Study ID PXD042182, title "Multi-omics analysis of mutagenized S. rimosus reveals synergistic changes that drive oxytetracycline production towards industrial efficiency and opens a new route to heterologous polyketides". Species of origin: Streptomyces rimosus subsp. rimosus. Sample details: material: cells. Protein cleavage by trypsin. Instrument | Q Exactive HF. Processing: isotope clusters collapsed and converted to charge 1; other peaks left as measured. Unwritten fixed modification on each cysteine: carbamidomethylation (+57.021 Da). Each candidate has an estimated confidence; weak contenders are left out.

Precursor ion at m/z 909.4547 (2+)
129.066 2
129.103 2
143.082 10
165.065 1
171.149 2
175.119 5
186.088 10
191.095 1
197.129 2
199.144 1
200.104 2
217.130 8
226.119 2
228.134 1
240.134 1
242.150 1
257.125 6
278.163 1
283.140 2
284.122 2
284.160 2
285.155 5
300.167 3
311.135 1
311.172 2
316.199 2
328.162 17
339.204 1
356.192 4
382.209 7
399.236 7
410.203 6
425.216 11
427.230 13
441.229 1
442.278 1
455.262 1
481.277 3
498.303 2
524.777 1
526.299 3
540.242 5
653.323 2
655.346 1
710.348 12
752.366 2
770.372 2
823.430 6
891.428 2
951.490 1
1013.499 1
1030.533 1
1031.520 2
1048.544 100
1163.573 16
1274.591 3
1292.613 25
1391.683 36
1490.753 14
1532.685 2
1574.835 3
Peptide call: AAGQVVEDPQLGLDYSR
P(correct): 99%
Alternatives: n/a
Modifications: none; Precursor error: -0.4 ppm; From protein: UPF0336 protein SRIMR7_22190 (SRIMR7_22190, A0ABY3Z3G8); Organism: Streptomyces rimosus
Fragment matches:
int(AG): 129.066
b2: 143.082
int(VV-CO): 171.149
y1: 175.119
int(GQ): 186.088
int(VV): 199.144
b3: 200.104
int(PQ): 226.119
int(QV): 228.134
int(QL): 242.150
int(AGQ): 257.125
int(GQV): 285.155
a4: 300.167
b4-NH3: 311.135
b4: 328.162
int(PQL): 339.204
int(AGQV): 356.192
a5: 399.236
b5-NH3: 410.203
y3: 425.216
b5: 427.230
a6: 498.303
y9²⁺: 524.777
b6: 526.299
y4: 540.242
y5: 653.323
b7: 655.346
y6: 710.348
b8-H2O: 752.366
b8: 770.372
y7: 823.430
y8: 951.490
y9-H2O: 1030.533
y9-NH3: 1031.520
y9: 1048.544
y10: 1163.573
y11: 1292.613
y12: 1391.683
y13: 1490.753